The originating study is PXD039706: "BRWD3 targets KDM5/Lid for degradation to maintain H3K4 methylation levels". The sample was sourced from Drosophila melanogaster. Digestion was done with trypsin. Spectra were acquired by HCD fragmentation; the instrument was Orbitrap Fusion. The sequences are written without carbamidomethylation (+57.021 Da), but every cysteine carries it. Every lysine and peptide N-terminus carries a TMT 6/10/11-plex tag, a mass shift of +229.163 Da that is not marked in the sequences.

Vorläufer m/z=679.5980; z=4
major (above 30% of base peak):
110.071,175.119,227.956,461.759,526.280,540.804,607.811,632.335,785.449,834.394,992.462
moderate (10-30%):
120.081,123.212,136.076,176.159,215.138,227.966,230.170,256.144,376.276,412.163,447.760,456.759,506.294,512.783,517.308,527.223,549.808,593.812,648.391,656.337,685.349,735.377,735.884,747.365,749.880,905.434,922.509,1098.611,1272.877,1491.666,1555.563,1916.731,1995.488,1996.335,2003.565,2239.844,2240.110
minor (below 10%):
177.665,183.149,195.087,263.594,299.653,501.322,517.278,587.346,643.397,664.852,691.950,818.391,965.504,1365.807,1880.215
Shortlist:
* TVAFHHEYPWILSASDDQTIR: 0.99
PTMs: only the fixed ones
Monoisotopic mass: 2714.3656 Da
Mass error: -1.0 ppm
Share of listed intensity explained: 56%
Cleavages seen: 14 of 20
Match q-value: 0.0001
Species: Drosophila melanogaster
Neutral mass: 2714.363 Da
Peaks accounted for: y1 (175.119) | y4 (517.308) | y5 (632.335) | y6 (747.365) | y7 (834.394) | y8 (905.434) | y9 (992.462) | b3 (501.322) | b4 (648.391) | b5 (785.449) | b6 (922.509) | b6++ (461.759) | b7++ (526.280) | b8++ (607.811) | b9++ (656.337) | b7-H2O++ (517.278) | int. TI (215.138) | int. HEYP (527.223) | imm. H (110.071) | imm. F (120.081) | imm. Y (136.076) | cleaved tag (230.170)